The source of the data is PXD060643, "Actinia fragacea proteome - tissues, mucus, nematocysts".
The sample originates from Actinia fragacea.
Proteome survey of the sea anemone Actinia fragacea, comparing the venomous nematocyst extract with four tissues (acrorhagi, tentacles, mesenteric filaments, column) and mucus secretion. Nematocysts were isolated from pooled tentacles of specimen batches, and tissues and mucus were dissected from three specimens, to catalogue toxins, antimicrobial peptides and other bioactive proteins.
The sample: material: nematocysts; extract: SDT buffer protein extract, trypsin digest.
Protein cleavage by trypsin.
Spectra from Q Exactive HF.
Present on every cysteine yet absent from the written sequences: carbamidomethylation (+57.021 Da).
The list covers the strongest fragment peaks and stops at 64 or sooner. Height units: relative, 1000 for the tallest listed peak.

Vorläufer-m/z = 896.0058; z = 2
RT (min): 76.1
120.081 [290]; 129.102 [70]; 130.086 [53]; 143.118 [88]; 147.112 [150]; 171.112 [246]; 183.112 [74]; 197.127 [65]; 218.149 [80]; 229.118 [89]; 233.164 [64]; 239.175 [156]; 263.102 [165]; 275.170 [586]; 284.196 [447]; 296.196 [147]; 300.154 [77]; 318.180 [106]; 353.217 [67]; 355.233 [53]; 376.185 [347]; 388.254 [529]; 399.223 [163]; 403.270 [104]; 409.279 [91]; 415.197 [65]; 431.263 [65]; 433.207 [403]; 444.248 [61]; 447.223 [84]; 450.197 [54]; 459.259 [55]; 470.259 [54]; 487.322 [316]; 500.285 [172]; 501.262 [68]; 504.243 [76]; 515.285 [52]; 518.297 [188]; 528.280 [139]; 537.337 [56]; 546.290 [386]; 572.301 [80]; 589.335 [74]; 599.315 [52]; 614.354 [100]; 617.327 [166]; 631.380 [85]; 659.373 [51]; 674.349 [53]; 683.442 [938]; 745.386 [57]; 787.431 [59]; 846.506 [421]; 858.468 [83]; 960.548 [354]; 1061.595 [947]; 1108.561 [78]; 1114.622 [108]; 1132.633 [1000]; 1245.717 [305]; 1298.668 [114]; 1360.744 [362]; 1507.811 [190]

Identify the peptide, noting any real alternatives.
* IGIFDLATNYPVVIGAK | 99%

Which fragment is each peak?
147.112 [y1 +K], 218.149 [y2 +A], 275.170 [y3 +G], 388.254 [y4 +I], 487.322 [y5 +V], 683.442 [y7 +PV], 846.506 [y8 +Y], 960.548 [y9 +N], 1061.595 [y10 +T], 1132.633 [y11 +A], 1245.717 [y12 +L], 1360.744 [y13 +D], 1507.811 [y14 +F], 171.112 [b2 +IG], 284.196 [b3 +I], 431.263 [b4 +F], 546.290 [b5 +D], 659.373 [b6 +L], 1108.561 [b10], 129.102 [y1-H2O], 130.086 [y1-NH3], 1114.622 [y11-H2O], 614.354 [y12-H2O^2+], 528.280 [b5-H2O], 143.118 [a2], 403.270 [a4], 518.297 [a5], 631.380 [a6], 197.127 [internal-PV], 229.118 [internal-DL], 263.102 [internal-FD], 296.196 [internal-PVV], 300.154 [internal-DLA], 318.180 [internal-GIF], 376.185 [internal-IFD], 409.279 [internal-PVVI], 433.207 [internal-GIFD], 447.223 [internal-FDLA], 450.197 [internal-ATNY], 459.259 [internal-YPVV], 537.337 [internal-PVVIGA], 120.081 [imm F]

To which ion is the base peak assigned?
That peak, m/z 1132.633, is y11: the last 11 residues (ATNYPVVIGAK), charge 1+.

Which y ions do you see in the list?
y1, y2, y3, y4, y5, y7, y8, y9, y10, y11, y12, y13 and y14.